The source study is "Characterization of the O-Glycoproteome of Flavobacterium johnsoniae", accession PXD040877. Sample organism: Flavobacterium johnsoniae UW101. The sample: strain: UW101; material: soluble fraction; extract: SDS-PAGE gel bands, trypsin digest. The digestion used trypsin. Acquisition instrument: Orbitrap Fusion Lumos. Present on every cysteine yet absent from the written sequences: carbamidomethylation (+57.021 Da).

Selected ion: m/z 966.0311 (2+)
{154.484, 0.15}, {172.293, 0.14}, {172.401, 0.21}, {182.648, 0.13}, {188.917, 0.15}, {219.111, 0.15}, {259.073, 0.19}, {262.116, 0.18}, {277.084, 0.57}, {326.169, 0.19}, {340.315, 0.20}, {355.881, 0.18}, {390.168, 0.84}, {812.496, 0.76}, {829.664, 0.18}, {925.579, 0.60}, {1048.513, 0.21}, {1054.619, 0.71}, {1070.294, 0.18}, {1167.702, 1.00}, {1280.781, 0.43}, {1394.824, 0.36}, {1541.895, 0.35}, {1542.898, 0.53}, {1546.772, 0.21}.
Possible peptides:
1. M[+15.9949]ELFNLLELPVLAGISR	99%
Mods: oxidation on M1 | Molecular formula: C88H147N21O25S | Monoisotopic mass: 1930.0598 Da | Intensity explained: 76% | Backbone bonds with an ion: 8 of 16 | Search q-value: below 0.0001 | Taxon: Flavobacterium johnsoniae | Precursor neutral mass: 1930.048 Da | Residues whose order the peaks leave open: M1-E2, P10-R17
Marked peaks:
{154.484, 0.15} (?), {172.293, 0.14} (?), {172.401, 0.21} (?), {182.648, 0.13} (?), {188.917, 0.15} (?), {219.111, 0.15} (?), {259.073, 0.19} (b2-H2O), {262.116, 0.18} (internal FN), {277.084, 0.57} (b2), {326.169, 0.19} (b3-CH4SO), {340.315, 0.20} (?), {355.881, 0.18} (?), {390.168, 0.84} (b3), {812.496, 0.76} (y8), {829.664, 0.18} (?), {925.579, 0.60} (y9), {1048.513, 0.21} (?), {1054.619, 0.71} (y10), {1070.294, 0.18} (?), {1167.702, 1.00} (y11), {1280.781, 0.43} (y12), {1394.824, 0.36} (y13), {1541.895, 0.35} (y14), {1542.898, 0.53} (y14 13C), {1546.772, 0.21} (?).